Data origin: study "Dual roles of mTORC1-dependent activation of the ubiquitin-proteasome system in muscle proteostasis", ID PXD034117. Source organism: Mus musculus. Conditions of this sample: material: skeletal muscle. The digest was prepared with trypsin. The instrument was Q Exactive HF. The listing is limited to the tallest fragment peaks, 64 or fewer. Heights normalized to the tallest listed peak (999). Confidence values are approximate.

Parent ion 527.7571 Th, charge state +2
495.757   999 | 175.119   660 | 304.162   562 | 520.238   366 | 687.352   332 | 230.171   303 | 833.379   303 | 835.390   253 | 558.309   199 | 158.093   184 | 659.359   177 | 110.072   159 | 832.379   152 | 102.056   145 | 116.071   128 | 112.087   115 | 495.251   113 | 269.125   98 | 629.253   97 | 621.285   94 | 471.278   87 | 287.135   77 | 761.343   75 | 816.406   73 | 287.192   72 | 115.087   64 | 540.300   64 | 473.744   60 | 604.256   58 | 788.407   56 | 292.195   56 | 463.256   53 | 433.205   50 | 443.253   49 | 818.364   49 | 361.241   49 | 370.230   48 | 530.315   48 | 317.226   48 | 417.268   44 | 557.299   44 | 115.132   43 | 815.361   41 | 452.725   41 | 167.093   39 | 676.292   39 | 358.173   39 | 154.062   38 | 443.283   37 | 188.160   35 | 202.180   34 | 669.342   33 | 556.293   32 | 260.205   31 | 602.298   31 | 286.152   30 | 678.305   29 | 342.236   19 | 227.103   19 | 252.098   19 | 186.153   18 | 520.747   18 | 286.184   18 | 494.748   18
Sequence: [+229.1629]-GM[+15.9949]TSEER, firm
Modifications: a TMT 6/10/11-plex tag on the N-terminus and oxidation on M2
Chemical formula: C38[13C]4H72N11[15N]O17S
Calculated mass: 1053.4964 Da
Matched intensity: 59%
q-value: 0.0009
Protein: Periostin (Postn, Q62009)
Protein positions: 545-551
Precursor neutral mass: 1053.500 Da
Order not fixed by the main ion series: none
Marked peaks: 495.757 prec-CH4SO++, 175.119 y1, 304.162 y2, 520.238 y4, 687.352 b5-CH4SO, 230.171 intact tag, 558.309 b4-CH4SO, 158.093 y1-NH3, 102.056 immonium E, 112.087 immonium R-NH3, 621.285 y5, 471.278 b3-CH4SO, 287.135 y2-NH3, 287.192 b1, 604.256 y5-NH3, 433.205 y3, 370.230 b2-CH4SO, 286.152 y2-H2O